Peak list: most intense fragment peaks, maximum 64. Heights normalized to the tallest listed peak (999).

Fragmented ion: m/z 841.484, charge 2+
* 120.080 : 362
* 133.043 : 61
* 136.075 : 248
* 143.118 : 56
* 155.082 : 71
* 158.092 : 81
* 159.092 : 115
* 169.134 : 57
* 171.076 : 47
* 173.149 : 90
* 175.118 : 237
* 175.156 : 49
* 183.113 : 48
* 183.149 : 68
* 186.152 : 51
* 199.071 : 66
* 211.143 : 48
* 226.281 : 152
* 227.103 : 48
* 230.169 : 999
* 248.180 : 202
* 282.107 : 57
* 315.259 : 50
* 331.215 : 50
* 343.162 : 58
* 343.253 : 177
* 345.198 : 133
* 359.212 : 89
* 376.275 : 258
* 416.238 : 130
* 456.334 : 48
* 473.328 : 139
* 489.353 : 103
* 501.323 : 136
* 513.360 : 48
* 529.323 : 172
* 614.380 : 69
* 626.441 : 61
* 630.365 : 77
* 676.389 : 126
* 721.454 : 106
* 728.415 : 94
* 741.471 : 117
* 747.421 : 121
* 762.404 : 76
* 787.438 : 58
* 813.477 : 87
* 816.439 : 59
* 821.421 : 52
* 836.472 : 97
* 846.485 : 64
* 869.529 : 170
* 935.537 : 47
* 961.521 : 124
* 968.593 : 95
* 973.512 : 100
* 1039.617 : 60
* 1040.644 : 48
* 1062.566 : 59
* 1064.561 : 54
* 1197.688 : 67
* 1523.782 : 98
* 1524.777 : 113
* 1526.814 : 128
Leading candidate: (tmt)-EGIFAVDTMLK(tmt) 0.99
Modifications: a TMT 6/10/11-plex tag on the N-terminus and a TMT 6/10/11-plex tag on K11
Molecular formula: C71[13C]8H130N14[15N]2O21S
Backbone bonds with an ion: 10 of 10
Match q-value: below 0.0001
Source protein: E3 ubiquitin-protein ligase TRIP12 (TRIP12, Q14669)
Location: 741-751
Protein's organism: Homo sapiens
Precursor neutral mass: 1680.953 Da
Order not fixed by the main ion series: none
Fragment annotation: 376.275 is y1 +K(tmt) | 489.353 is y2 +L | 721.454 is y4 +TM | 836.472 is y5 +D | 935.537 is y6 +V | 359.212 is b1 +(tmt)-E | 416.238 is b2 +G | 529.323 is b3 +I | 676.389 is b4 +F | 747.421 is b5 +A | 846.485 is b6 +V | 961.521 is b7 +D | 1062.566 is b8 +T | 331.215 is a1 | 501.323 is a3 | 120.080 is F immonium | 230.169 is intact tag

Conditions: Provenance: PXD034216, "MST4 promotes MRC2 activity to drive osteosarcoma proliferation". Species of origin: Homo sapiens. The sample: strain: SaOS-2; material: osteosarcoma cells; tmt mix: MST4 overexpression and empty vector control, three replicates each. The proteins had been digested by trypsin. Instrument: Orbitrap Fusion; fragmentation: HCD.